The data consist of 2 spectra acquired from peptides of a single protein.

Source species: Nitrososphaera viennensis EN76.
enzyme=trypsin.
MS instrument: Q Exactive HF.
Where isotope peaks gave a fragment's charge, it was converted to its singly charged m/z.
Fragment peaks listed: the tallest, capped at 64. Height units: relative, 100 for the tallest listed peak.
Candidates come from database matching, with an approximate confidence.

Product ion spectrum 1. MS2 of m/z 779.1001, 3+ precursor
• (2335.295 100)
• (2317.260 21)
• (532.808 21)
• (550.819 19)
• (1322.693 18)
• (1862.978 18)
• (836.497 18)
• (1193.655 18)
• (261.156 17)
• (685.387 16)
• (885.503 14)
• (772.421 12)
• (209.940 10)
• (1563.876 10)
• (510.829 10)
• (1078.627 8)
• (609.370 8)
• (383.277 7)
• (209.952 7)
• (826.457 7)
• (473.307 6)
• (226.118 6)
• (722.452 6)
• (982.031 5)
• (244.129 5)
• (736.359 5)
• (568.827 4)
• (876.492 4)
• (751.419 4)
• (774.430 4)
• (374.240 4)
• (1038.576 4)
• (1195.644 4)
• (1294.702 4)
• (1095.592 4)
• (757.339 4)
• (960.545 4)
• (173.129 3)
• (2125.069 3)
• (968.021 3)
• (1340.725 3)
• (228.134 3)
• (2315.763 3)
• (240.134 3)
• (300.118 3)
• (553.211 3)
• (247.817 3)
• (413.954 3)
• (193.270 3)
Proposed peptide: RLLPELNLEDEKLSPDVLNK (99%)
Identified fragments:
precursor 2335.30
b11 1322.69
b16 1862.98
b7 836.50
b10 1193.66
y2 261.16
y6 685.39
y8 885.50
y7 772.42
b13 1563.88
b9 1078.63
b5 609.37
b3 383.28
y4 473.31
b6 722.45
y2-NH3 244.13
y3 374.24
a11 1294.70
internal SPD 300.12

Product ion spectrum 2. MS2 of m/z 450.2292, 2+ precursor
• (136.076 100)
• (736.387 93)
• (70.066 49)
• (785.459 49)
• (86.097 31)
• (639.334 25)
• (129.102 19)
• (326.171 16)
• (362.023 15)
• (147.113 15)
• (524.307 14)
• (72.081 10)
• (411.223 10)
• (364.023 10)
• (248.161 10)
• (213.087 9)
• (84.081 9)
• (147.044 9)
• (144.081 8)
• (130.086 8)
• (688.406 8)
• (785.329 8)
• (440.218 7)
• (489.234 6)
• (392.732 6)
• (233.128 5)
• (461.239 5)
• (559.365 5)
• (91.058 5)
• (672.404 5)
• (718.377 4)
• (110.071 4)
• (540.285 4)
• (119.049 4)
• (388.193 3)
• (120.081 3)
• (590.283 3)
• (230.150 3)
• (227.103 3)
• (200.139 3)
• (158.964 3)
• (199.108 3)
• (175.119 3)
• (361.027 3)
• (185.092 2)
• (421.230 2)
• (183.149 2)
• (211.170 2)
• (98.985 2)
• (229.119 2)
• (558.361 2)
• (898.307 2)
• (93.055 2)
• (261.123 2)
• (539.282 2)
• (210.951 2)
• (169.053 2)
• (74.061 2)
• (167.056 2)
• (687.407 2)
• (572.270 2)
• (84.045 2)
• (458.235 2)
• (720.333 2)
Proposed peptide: YPDLYTK (99%)
Identified fragments:
Y immonium 136.08
y6 736.39
P immonium 70.07
L/I immonium 86.10
y5 639.33
y1-H2O 129.10
internal PDL 326.17
y1 147.11
y4 524.31
y3 411.22
y2 248.16
internal PD 213.09
K-NH3 immonium 84.08
y1-NH3 130.09
b4 489.23
a2 233.13
a4 461.24
y6-H2O 718.38
internal PDLYT 590.28
y2-H2O 230.15
internal PD-CO 185.09
internal DL 229.12
b2 261.12
T immonium 74.06

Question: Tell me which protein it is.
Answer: AAA family ATPase, CDC48 subfamily protein (cdc48-6, A0A060HU21).

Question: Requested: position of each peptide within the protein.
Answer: RLLPELNLEDEKLSPDVLNK (398-417), YPDLYTK (472-478).

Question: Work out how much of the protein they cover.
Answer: 27 out of 722 residues (4%).